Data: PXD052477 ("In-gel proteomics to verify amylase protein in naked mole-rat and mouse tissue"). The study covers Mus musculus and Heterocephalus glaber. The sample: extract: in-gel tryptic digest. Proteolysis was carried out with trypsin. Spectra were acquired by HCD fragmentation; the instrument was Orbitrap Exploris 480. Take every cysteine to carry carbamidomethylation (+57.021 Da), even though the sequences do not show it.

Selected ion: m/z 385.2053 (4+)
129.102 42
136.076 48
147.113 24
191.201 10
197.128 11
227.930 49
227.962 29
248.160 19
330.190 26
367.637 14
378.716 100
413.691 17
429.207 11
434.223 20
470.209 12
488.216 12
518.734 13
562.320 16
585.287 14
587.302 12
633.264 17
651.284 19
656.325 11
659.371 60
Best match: EM[Oxidation]KTYIPPKGETK
Confidence in the match: 0.99
Close rivals: none
Modified residues: oxidation on M2
Molecular formula: C68H112N16O22S
Intensity explained: 64%
Neutral mass: 1536.792 Da
Order not shown by the fragments: E1-I6, G10-E11
Fragment assignments:
147.113 y1
248.160 y2
434.223 y4
562.320 y5
659.371 y6
330.190 y6++
378.716 y7++
129.102 y1-H2O
488.216 b4-H2O
651.284 b5-H2O
136.076 imm. Y